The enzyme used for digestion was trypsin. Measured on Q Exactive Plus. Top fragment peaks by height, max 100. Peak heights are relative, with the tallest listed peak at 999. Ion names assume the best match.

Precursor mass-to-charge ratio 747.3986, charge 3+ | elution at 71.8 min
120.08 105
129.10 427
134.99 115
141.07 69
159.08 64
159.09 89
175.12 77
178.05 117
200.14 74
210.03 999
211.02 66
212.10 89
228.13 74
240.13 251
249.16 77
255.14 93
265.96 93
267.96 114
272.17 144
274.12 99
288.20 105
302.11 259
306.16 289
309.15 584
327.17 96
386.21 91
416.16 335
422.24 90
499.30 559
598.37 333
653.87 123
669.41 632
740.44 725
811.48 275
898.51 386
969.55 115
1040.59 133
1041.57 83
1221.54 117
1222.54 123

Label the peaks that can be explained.
* 141.07 = AS-H2O internal
* 159.08 = AS internal
* 159.09 = W immonium
* 175.12 = y1
* 200.14 = AK internal
* 212.10 = NP internal
* 228.13 = NI internal
* 255.14 = y2-NH3
* 272.17 = y2
* 274.12 = a2
* 302.11 = b2
* 386.21 = y3
* 416.16 = b3
* 499.30 = y4
* 598.37 = y5
* 669.41 = y6
* 740.44 = y7
* 811.48 = y8
* 898.51 = y9
* 969.55 = y10
* 1040.59 = y11

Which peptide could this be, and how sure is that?
DWNIGQAKSTVAASAAAVINPR, confident

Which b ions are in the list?
b2 and b3.

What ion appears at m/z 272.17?
The m/z 272.17 peak is y2, meaning the last 2 residues (PR), charge 1+.

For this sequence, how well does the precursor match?
The theoretical value, m/z 747.3976, yields a relative error of +1.4 ppm.

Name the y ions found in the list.
y1, y2, y3, y4, y5, y6, y7, y8, y9, y10 and y11.